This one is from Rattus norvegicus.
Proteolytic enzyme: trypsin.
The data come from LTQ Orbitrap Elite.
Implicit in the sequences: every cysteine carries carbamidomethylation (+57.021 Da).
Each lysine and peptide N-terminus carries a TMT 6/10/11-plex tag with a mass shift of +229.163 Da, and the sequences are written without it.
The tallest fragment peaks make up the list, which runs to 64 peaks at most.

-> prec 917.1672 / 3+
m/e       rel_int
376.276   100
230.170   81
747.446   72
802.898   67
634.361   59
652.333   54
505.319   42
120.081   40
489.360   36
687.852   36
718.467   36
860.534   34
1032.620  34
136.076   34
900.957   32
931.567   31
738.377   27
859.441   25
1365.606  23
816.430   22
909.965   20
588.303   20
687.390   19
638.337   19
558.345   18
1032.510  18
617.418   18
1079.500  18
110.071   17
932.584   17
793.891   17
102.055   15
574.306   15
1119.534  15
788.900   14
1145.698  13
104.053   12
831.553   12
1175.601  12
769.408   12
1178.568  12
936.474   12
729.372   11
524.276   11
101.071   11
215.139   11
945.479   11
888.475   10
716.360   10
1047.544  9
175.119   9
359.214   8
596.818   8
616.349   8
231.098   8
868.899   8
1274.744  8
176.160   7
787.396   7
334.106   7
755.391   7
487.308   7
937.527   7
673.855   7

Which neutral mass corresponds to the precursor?
2748.480 Da, obtained as 3 × (m/z − 1.00728).

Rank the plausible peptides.
QREEFQQQATELTAIIEEK
Confidence in the match: 0.98
Alternative assignments: none found

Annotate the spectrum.
101.071 = Q immonium, 102.055 = E immonium, 120.081 = F immonium, 215.139 = int(LT), 230.170 = intact tag, 231.098 = int(TE), 376.276 = y1, 487.308 = y2-H2O, 505.319 = y2, 524.276 = b6(2+), 588.303 = b7(2+), 616.349 = y3-H2O, 634.361 = y3, 652.333 = b8(2+), 687.852 = b9(2+), 729.372 = b10-H2O(2+), 738.377 = b10(2+), 747.446 = y4, 755.391 = b4-NH3, 793.891 = b11-H2O(2+), 802.898 = b11(2+), 859.441 = b12(2+), 860.534 = y5, 900.957 = b13-H2O(2+), 909.965 = b13(2+), 931.567 = y6, 936.474 = b14-H2O(2+), 945.479 = b14(2+), 1032.620 = y7, 1047.544 = b6, 1145.698 = y8, 1175.601 = b7, 1274.744 = y9

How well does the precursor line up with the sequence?
Theory gives m/z 917.1639; the error is then +3.6 ppm.

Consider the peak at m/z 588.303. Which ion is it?
That peak, m/z 588.303, is b7(2+): the first 7 residues (QREEFQQ), charge 2+.

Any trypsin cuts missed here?
1 missed: after R2.